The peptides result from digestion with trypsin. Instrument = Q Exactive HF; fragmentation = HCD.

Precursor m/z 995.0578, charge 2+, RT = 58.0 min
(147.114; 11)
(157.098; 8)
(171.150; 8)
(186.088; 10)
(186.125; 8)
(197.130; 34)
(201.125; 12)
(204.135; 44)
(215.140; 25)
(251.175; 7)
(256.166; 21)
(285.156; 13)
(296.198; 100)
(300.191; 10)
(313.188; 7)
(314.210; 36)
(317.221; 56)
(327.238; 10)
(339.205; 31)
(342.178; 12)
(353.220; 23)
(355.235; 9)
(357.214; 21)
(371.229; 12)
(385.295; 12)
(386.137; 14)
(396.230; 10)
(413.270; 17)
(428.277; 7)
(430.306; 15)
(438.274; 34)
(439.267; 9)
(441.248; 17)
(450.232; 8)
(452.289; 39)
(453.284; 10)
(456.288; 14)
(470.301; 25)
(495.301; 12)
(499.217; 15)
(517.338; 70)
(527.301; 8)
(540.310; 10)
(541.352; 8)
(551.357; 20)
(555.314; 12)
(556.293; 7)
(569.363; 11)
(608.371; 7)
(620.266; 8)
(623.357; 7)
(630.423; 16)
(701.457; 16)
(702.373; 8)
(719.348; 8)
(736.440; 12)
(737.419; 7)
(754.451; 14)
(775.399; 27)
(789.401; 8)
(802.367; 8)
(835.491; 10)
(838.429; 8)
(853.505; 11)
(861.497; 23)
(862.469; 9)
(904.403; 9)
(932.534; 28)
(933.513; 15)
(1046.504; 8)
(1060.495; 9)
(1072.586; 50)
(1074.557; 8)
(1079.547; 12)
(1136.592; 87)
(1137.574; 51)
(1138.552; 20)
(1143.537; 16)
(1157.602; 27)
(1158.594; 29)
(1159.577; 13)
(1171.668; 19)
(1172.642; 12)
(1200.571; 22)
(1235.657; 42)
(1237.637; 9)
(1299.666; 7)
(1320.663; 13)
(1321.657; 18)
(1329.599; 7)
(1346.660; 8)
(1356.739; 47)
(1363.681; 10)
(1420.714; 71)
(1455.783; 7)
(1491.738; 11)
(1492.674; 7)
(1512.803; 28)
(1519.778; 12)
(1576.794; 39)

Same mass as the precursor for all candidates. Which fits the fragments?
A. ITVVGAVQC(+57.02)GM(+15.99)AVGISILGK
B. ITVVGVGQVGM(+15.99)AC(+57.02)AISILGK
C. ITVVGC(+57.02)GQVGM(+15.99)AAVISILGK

It's B: ITVVGVGQVGM(+15.99)AC(+57.02)AISILGK.

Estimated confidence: very strong
Ions assigned:
296.198 → b3-H2O
1136.592 → y11
1420.714 → y14
517.338 → y5
317.221 → y3
1072.586 → y11-CH4SO
1356.739 → y14-CH4SO
204.135 → y2
1235.657 → y12
1576.794 → y16
452.289 → b5-H2O
314.210 → b3
197.130 → b2-H2O
932.534 → y9
470.301 → b5
215.140 → b2
861.497 → y8
357.214 → int(TVVG)
551.357 → b6-H2O
413.270 → b4
701.457 → y7
630.423 → y6
430.306 → y4
754.451 → b8
285.156 → int(VGQ)
1079.547 → y10
342.178 → int(GVGQ)
371.229 → int(SILG)
201.125 → int(TV)
736.440 → b8-H2O
1519.778 → y15
147.114 → y1
853.505 → b9
569.363 → b6
186.088 → int(GQ)
300.191 → y3-NH3
835.491 → b9-H2O
355.235 → int(VVGV)
157.098 → int(VG)
186.125 → y2-H2O
1346.660 → y13-NH3
313.188 → int(VGVG)
608.371 → b7-H2O
737.419 → b8-NH3
Another precursor seems to contribute: AIAELGIYPAVDPLDSTSR (2+), giving b3 256.166, y4 450.232, b6 555.314, y7 775.399